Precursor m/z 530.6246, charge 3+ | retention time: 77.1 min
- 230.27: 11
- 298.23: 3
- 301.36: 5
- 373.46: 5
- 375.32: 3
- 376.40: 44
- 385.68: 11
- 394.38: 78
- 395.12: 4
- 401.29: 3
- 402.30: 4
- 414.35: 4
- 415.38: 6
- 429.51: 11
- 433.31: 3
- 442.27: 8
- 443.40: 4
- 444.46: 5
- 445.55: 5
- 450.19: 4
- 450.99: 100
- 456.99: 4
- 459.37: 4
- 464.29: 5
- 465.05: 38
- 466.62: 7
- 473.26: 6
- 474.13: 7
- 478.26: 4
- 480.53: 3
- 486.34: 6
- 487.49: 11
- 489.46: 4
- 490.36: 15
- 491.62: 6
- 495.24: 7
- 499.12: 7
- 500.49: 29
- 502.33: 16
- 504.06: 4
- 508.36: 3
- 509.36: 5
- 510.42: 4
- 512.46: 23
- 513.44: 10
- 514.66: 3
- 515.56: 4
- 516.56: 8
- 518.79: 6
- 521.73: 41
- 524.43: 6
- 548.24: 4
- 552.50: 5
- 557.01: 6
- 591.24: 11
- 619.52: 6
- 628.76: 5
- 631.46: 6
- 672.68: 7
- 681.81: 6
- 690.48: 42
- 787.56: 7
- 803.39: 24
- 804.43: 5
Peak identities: 376.40 y1 +K(tmt), 490.36 y2 +N, 619.52 y3 +E, 690.48 y4 +A, 787.56 y5 +P, 394.38 y5²⁺, 500.49 y7²⁺ +VL, 478.26 b5, 591.24 b6 +I, 803.39 b8 +VL, 450.99 y6²⁺ or b9²⁺, 804.43 b8 M+1
Leading candidate: AGVTC(mmts)IVLPAENK(tmt), high, 99%
Modifications: methylthio (MMTS) blocking on C5 and a TMT 6/10/11-plex tag on K13
Formula: C66[13C]4H121N16[15N]O20S2
Theoretical neutral mass: 1588.8520 Da
Error: -0.0 ppm
Intensity explained: 49%
Protein match: Lon protease homolog, mitochondrial (LONP1, P36776)
Protein positions: 905-917
Measured neutral mass: 1588.852 Da

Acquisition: The sample under study is from Homo sapiens. Protease for the digest: trypsin. MS instrument: Orbitrap Fusion Lumos | fragmentation: CID. Low-resolution MS/MS; allow 0.5 m/z on fragment masses.